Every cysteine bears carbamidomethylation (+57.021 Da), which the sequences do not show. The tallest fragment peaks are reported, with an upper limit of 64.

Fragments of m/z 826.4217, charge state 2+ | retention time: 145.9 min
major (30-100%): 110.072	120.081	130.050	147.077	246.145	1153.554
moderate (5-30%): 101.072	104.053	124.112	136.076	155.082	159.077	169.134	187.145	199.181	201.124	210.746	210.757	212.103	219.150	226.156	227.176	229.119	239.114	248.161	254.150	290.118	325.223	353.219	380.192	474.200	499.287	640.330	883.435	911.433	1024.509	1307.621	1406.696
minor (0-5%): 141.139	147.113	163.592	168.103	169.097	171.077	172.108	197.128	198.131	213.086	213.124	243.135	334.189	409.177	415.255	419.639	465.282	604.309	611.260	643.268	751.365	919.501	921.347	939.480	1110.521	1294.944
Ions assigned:
- y1, 147.077
- y2, 246.145
- y5, 499.287
- b2, 159.077
- b3, 290.118
- b8, 911.433
- b9, 1024.509
- b10, 1153.554
- b12, 1307.621
- b13, 1406.696
- y1-NH3, 130.050
- y2-NH3, 229.119
- b6-H2O, 643.268
- a8, 883.435
- PG internal, 155.082
- LE internal, 243.135
- PGV internal, 254.150
- PGVV internal, 353.219
- ELH internal, 380.192
- immonium Q, 101.072
- immonium M, 104.053
- immonium H, 110.072
Shortlist:
- TGMLEELHLEPGVVQ [0.99]
Formula: C72H118N18O24S; Error: +0.1 ppm; Bond coverage: 8 of 14; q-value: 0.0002; From protein: Rho guanine nucleotide exchange factor 2 (ARHGEF2, Q92974); Protein's organism: Homo sapiens; Precursor neutral mass: 1650.829 Da; Cleavage: one end was not made by the enzyme; Residues the ladder does not order: T1-G2, L4-H8, P11-G12

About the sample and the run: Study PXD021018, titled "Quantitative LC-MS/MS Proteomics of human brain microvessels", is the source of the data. Derived from Homo sapiens. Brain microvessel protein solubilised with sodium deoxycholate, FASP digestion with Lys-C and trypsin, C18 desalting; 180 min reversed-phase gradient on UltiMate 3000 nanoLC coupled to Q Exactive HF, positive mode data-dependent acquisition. Recorded for this sample: material: brain microvessels; extract: tryptic peptides (FASP). Cleaved with trypsin. The spectra come from Q Exactive HF, and fragmentation was by HCD.